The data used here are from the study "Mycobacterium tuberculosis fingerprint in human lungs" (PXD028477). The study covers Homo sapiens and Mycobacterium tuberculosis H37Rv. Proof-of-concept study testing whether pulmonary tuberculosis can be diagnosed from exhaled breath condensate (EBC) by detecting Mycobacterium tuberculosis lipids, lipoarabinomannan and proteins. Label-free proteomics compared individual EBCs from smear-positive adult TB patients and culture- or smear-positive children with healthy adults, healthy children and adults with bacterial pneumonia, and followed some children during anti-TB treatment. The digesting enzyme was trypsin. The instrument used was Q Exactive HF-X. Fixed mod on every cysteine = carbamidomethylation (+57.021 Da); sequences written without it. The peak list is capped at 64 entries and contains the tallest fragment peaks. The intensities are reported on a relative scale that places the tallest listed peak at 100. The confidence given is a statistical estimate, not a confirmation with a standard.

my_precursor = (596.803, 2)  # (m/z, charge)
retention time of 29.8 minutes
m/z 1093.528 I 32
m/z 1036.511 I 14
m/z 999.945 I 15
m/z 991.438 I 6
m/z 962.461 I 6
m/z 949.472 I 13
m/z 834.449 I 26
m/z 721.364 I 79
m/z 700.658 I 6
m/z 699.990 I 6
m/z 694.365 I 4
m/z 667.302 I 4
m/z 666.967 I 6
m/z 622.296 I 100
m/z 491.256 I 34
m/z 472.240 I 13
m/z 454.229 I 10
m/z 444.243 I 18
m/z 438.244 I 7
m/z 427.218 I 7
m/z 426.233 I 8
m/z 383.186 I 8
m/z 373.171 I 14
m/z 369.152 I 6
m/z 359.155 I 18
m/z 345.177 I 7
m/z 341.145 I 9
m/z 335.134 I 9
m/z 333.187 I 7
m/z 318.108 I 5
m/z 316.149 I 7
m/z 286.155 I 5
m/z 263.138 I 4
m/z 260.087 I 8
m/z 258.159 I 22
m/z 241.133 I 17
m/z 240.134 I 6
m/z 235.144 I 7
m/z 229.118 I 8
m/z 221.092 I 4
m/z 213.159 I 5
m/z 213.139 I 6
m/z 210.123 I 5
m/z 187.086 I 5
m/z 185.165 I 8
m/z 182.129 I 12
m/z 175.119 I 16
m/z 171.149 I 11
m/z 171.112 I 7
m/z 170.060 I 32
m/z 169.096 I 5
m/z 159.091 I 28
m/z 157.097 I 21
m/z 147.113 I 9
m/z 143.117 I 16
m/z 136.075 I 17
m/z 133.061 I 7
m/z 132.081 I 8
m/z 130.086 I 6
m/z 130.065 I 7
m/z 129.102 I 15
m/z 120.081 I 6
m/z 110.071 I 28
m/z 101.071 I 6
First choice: VGSDLVMSASAR, very high
Formula: C48H85N15O18S; Monoisotopic mass: 1191.5918 Da; Matched intensity: 54%; Bonds covered: 9 of 11
Ion assignments: a2 = 129.102; b2 = 157.097; y1 = 175.119; LV-CO internal = 185.165; LV internal = 213.159; DL internal = 229.118; GSD internal = 260.087; SDL internal = 316.149; y3 = 333.187; b4-H2O = 341.145; b4 = 359.155; GSDL internal = 373.171; a5 = 444.243; b5-H2O = 454.229; b5 = 472.240; y5 = 491.256; y6 = 622.296; y7 = 721.364; y8 = 834.449; y9 = 949.472; y10 = 1036.511; y11 = 1093.528